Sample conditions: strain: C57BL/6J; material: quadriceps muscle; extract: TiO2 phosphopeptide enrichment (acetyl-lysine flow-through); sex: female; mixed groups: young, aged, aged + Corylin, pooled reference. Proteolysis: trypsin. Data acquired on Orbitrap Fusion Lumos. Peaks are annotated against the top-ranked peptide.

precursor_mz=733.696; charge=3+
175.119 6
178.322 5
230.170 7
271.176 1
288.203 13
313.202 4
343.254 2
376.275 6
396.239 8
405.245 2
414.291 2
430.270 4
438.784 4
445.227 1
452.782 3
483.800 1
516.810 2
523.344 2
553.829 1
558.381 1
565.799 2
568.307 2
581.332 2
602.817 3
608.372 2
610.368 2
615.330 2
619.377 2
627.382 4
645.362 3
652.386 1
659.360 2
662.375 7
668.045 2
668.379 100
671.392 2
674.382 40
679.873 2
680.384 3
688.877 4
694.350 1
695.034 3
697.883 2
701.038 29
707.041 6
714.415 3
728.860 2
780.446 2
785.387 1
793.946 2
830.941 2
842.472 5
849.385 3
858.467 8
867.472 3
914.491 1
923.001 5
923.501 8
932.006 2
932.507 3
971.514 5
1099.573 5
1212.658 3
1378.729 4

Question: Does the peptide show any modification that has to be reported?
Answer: Yes. To report: a TMT 6/10/11-plex tag on the N-terminus, phosphorylation on S3 and phosphorylation on S6.

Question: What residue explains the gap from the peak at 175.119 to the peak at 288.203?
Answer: For a gap of 113.084, the match is leucine or isoleucine (L/I), with residue mass 113.084.

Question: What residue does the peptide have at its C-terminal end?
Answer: Arginine, written R.

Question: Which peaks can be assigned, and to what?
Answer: 175.119 -> y1 +R, 288.203 -> y2 +L, 627.382 -> y5 +PLE, 714.415 -> y6 +S, 842.472 -> y7 +Q, 971.514 -> y8 +E, 1099.573 -> y9 +Q, 1212.658 -> y10 +I, 343.254 -> b1 +[+229.1629]-L, 271.176 -> y2-17, 1378.729 -> y12-98, 313.202 -> b4-98^2, 445.227 -> b6-98^2, 565.799 -> b8-98^2, 694.350 -> b10-98^2, 701.038 -> precursor-98^3, 230.170 -> tag ion

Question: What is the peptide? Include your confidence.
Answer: [+229.1629]-LGS[+79.9663]RPS[+79.9663]IQEQSPLELR (confidence 99%)